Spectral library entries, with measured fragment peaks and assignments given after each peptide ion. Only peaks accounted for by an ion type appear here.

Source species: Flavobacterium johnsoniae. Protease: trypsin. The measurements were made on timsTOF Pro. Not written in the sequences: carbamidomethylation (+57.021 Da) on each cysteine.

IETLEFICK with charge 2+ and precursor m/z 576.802
1) 215.138 <5> = a2
2) 307.143 <12> = y2
3) 326.169 <3> = b3-H2O
4) 344.183 <5> = b3
5) 420.228 <8> = y3
6) 491.254 <8> = int(TLEF)
7) 586.315 <5> = b5
8) 678.331 <4> = y5-H2O
9) 696.341 <18> = y5
10) 715.375 <6> = b6-H2O
11) 809.423 <21> = y6
12) 892.463 <3> = y7-H2O
13) 910.472 <100> = y7
14) 1021.510 <15> = y8-H2O
15) 1039.514 <40> = y8
Match confidence: high

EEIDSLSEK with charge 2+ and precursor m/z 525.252
1) 354.172 <5> = b3-H2O
2) 363.188 <19> = y3
3) 476.276 <12> = y4
4) 556.225 <5> = b5-H2O
5) 563.309 <28> = y5
6) 660.314 <21> = y6-H2O
7) 678.333 <100> = y6
8) 773.406 <6> = y7-H2O
9) 791.419 <55> = y7
Match confidence: high